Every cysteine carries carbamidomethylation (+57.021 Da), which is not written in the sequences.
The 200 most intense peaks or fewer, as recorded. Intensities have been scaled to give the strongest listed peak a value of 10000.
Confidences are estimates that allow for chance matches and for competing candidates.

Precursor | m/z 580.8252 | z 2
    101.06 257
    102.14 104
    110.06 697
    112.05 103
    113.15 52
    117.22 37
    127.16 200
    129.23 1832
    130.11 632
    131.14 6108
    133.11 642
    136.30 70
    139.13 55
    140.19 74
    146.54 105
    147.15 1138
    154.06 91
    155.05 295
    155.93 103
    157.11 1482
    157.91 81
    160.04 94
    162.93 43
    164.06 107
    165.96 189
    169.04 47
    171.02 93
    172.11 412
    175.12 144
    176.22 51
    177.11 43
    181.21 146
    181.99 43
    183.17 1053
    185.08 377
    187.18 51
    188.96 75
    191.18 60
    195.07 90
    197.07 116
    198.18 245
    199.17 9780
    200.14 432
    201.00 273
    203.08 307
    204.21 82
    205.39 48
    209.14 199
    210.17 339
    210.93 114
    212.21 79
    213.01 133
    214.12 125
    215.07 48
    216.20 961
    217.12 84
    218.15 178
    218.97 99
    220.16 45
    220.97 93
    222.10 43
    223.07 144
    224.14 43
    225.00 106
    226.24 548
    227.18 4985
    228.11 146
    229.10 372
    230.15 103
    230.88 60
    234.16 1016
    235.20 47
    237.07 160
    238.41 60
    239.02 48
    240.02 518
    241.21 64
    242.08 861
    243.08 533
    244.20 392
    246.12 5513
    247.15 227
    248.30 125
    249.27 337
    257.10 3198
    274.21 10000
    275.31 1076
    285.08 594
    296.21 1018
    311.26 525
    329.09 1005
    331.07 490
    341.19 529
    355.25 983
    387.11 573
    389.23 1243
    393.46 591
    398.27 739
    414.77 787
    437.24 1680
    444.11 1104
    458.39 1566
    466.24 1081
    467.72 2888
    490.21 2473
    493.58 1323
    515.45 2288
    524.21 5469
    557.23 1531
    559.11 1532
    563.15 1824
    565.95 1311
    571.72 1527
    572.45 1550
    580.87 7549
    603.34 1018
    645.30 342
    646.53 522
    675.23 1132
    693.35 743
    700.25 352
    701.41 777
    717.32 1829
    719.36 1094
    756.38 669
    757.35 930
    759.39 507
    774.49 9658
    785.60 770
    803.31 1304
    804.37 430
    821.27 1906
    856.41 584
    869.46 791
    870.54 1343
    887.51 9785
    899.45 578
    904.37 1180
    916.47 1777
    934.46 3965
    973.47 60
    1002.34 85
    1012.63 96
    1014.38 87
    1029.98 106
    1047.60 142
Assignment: LCIGNITNKK
ID confidence: confident
Other candidates: none
Modified residues: only the fixed ones | Molecular formula: C49H89N15O15S | Calculated mass: 1159.6383 Da | Precursor error: -2.1 ppm | Observed mass: 1159.636 Da
Labelled peaks: {"147.15": "y1", "246.12": "a2", "257.10": "y2-H2O", "274.21": "b2", "387.11": "b3", "389.23": "y3", "444.11": "b4", "490.21": "y4", "524.21": "y9(2+)", "571.72": "parent-H2O(2+)", "603.34": "y5", "717.32": "y6", "756.38": "y7-H2O", "757.35": "y7-NH3", "774.49": "y7", "870.54": "y8-NH3", "887.51": "y8"}

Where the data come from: Cell lysates digested, fractionated, analysed by LC-MS/MS on an Orbitrap Fusion Lumos. The proteins had been digested by trypsin. Data acquired on Orbitrap Fusion Lumos. Fragments were measured at unit resolution, so match them within 0.5 m/z.